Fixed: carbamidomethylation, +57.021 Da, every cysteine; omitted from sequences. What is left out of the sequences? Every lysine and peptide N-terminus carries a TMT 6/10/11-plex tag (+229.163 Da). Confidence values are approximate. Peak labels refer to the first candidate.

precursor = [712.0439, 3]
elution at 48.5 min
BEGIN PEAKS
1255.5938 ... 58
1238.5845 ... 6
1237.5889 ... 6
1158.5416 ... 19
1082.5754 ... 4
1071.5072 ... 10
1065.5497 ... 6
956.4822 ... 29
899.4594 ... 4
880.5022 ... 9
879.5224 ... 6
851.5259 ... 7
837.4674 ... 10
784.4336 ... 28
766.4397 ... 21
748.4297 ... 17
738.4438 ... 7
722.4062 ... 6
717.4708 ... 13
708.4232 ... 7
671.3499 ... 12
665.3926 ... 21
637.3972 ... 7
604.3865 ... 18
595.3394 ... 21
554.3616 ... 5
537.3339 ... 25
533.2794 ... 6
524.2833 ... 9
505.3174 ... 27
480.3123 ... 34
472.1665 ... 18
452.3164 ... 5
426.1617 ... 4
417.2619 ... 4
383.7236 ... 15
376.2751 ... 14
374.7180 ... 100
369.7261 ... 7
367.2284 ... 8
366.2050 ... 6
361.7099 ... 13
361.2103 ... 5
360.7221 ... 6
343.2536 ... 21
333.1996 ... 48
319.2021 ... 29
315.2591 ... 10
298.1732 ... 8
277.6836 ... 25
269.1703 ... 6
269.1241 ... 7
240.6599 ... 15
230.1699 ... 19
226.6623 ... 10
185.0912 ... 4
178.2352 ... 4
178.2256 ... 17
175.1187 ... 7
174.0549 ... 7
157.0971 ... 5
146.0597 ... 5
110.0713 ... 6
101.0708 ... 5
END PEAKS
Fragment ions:
y1: 175.1187
y4: 524.2833
y5: 671.3499
y6: 784.4336
y7: 899.4594
y8: 956.4822
y9: 1071.5072
y10: 1158.5416
y11: 1255.5938
b1: 343.2536
b2: 480.3123
b2^2+: 240.6599
b3: 537.3339
b3^2+: 269.1703
b4: 665.3926
b4^2+: 333.1996
b5: 766.4397
b5^2+: 383.7236
b6: 879.5224
y11-H2O: 1237.5889
b5-H2O: 748.4297
b5-H2O^2+: 374.7180
a1: 315.2591
a2: 452.3164
a4: 637.3972
a5: 738.4438
a6: 851.5259
int. PS-CO: 157.0971
int. PS: 185.0912
int. IPS: 298.1732
int. PSDGD: 472.1665
imm. Q: 101.0708
imm. H: 110.0713
intact tag: 230.1699
y11-H2O iso1: 1238.5845
Best hit: IHGQTIPSDGDIFTFTR
Assignment confidence: very strong
Modified residues: only the fixed ones
Formula: C93[13C]4H149N24[15N]O29
Calculated mass: 2133.1058 Da
Cleavages seen: 14 of 16
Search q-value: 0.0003
Species: Rattus norvegicus
Observed mass: 2133.110 Da

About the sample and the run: organism=Rattus norvegicus. Proteolysis was carried out with trypsin. Fragmentation by HCD; spectra measured on Q Exactive.